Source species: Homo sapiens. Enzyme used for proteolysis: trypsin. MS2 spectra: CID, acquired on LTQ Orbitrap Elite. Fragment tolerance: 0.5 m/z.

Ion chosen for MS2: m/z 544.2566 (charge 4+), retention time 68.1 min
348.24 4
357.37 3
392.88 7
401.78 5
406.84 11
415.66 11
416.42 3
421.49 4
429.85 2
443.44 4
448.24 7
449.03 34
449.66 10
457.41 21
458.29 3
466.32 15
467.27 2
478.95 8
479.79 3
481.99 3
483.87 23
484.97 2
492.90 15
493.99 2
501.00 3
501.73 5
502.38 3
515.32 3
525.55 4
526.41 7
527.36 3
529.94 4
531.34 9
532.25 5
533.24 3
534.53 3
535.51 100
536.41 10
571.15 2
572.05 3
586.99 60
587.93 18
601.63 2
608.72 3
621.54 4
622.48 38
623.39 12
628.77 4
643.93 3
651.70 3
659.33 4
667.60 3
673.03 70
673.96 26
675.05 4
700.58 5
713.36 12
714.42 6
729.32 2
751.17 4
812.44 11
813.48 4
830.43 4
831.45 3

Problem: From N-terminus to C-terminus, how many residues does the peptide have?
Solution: It has 20 residues.

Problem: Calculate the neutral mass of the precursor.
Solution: The value is 2172.997 Da, the product of (m/z − 1.00728) and 4.

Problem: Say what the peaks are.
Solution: 415.66 is b8++ or y11+++ | 449.03 is y12+++ | 466.32 is b9++ | 478.95 is y8++ | 492.90 is b10-H2O++ | 535.51 is y9++ | 586.99 is y10++ | 622.48 is y11++ | 673.03 is y12++ | 713.36 is b7-H2O or y13-H2O++ | 812.44 is b8-H2O | 830.43 is b8 | 831.45 is b8 isotope

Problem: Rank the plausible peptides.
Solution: EGRPFSGVTACLDFCAHAHR
Assignment confidence: secure
Next best: nothing close

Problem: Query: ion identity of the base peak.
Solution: It is y9++ at m/z 535.51: the last 9 residues (LDFCAHAHR), charge 2+.